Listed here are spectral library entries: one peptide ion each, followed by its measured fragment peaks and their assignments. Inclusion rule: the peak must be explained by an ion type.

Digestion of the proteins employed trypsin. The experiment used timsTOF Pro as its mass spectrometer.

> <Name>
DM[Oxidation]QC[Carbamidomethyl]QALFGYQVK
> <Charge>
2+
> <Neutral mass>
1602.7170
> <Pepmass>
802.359
mass;rel_int (%);assignment
327.124;54.59;b3-CH4SO
391.126;37.40;b3
551.149;55.42;b4
594.314;96.68;y5
736.335;38.77;y12-NH3++
741.378;57.32;y6
744.839;28.25;y12++
750.232;32.13;b6
854.477;50.15;y7
925.502;100.00;y8
1053.558;59.57;y9
Conf.: 0.99

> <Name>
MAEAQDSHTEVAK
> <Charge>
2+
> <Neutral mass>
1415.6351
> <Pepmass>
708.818
mass;rel_int (%);assignment
331.121;22.09;internal QDS
332.129;37.34;b3
403.162;44.57;b4
498.732;22.22;y9-H2O++
529.288;16.83;y5-H2O
531.220;20.77;b5
543.255;59.43;y10++
547.301;34.04;y5
598.764;13.93;y11-H2O++
599.280;36.80;y11-NH3++
607.781;100.00;y11++
643.297;66.75;y12++
643.802;93.97;y12++ M+1
684.359;24.05;y6
733.281;19.06;b7
771.389;41.41;y7
870.331;25.75;b8
886.414;97.93;y8
953.366;22.09;b9-H2O
971.369;21.55;b9
1014.472;96.99;y9
1068.497;24.72;y10-NH3
1085.514;67.57;y10
1100.429;19.19;b10
1101.436;20.77;b10 M+1
1199.490;17.87;b11
1214.554;24.18;y11
1270.516;16.69;b12
Conf.: 0.99

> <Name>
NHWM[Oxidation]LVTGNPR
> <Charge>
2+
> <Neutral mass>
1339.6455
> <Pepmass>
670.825
mass;rel_int (%);assignment
235.082;15.16;b2-NH3
252.105;37.07;b2
438.187;27.37;b3
526.261;13.95;y5-H2O
544.286;18.31;y5
545.281;17.55;y9++
568.196;15.70;b4-NH3
613.803;36.75;y10++
638.825;34.78;p-CH4SO++
639.327;50.60;p-CH4SO++ M+1
643.345;77.39;y6
662.303;34.34;p-NH3++
698.298;47.75;b5
756.428;66.16;y7
903.463;25.62;y8
1025.542;100.00;y9-CH4SO
1089.539;29.21;y9
Conf.: 0.99